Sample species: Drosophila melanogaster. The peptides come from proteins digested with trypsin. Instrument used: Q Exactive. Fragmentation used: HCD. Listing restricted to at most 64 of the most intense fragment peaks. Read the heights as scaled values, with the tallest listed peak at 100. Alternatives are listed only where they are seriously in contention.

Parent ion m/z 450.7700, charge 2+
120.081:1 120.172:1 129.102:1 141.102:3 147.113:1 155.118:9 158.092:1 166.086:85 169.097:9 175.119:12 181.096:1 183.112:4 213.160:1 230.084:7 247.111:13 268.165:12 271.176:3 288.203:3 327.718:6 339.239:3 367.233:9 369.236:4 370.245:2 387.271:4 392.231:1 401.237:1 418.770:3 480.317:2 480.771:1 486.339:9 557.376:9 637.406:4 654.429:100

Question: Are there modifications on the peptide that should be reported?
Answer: Yes. To report: oxidation on M2.

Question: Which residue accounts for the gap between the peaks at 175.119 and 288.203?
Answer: Here the gap is 113.084, a match for leucine or isoleucine (L/I) with its residue mass of 113.084.

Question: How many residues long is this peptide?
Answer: Number of residues: 8.

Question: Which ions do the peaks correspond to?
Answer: 141.102 internal-PA-CO, 158.092 y1-NH3, 169.097 internal-PA, 175.119 y1, 183.112 b2-CH4SO, 213.160 internal-VI, 247.111 b2, 268.165 internal-PAV, 271.176 y2-NH3, 288.203 y2, 327.718 y6(2+), 367.233 internal-PAVV, 369.236 y7-CH4SO(2+), 370.245 y3-NH3, 387.271 y3, 401.237 y7(2+), 418.770 p-CH4SO(2+), 480.317 internal-PAVVI, 486.339 y4, 557.376 y5, 637.406 y6-NH3, 654.429 y6

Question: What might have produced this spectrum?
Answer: VM(ox)PAVVIR (99%)

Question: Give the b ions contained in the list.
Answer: b2.

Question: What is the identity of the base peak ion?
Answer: Identity of m/z 654.429: y6 - the last 6 residues (PAVVIR), charge 1+.

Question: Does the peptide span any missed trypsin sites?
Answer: No.

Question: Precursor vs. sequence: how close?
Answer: Calculated m/z: 450.7704; error: -0.9 ppm.